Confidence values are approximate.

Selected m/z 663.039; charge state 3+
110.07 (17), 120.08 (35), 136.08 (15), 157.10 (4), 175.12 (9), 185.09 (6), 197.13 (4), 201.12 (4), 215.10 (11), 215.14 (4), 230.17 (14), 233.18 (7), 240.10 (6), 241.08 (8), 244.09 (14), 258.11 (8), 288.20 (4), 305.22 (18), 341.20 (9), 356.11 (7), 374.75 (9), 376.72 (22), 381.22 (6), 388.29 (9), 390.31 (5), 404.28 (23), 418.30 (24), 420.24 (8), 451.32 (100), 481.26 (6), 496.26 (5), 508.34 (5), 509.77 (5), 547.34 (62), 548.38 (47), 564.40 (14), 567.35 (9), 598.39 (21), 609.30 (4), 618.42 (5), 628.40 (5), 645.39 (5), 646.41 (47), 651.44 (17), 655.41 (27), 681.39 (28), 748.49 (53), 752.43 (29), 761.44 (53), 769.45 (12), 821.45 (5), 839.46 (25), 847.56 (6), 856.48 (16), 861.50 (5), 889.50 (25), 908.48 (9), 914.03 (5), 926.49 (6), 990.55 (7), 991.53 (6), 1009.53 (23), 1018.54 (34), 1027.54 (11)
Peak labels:
451.32,y1 +K[TMTpro]
598.39,y2 +F
655.41,y3 +G
769.45,y4 +N
856.48,y5 +S
418.30,b1 +[TMTpro]-L
547.34,b2 +E
646.41,b3 +V
761.44,b4 +D
889.50,b5 +Q
1018.54,b6 +E
752.43,y4-NH3
376.72,y4-NH3²⁺
839.46,y5-NH3
420.24,y5-NH3²⁺
628.40,b3-H2O
390.31,a1
618.42,a3
861.50,a5
990.55,a6
201.12,internal-LS
215.10,internal-VD
240.10,internal-QE-H2O
244.09,internal-DQ
258.11,internal-QE
120.08,immonium F
305.22,whole tag
Peptide matches:
  [TMTpro]-LEVDQELSNGFK[TMTpro] - 99%
Modifications: a TMTpro tag on the N-terminus and a TMTpro tag on K12
Calculated monoisotopic mass: 1986.0919 Da
Protein's organism: Homo sapiens
Observed mass: 1986.095 Da
Stretches of unproven order: none

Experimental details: Sample source (organism): Homo sapiens. Sample details: material: cells. Digestion of the proteins employed trypsin. MS/MS fragmentation: HCD.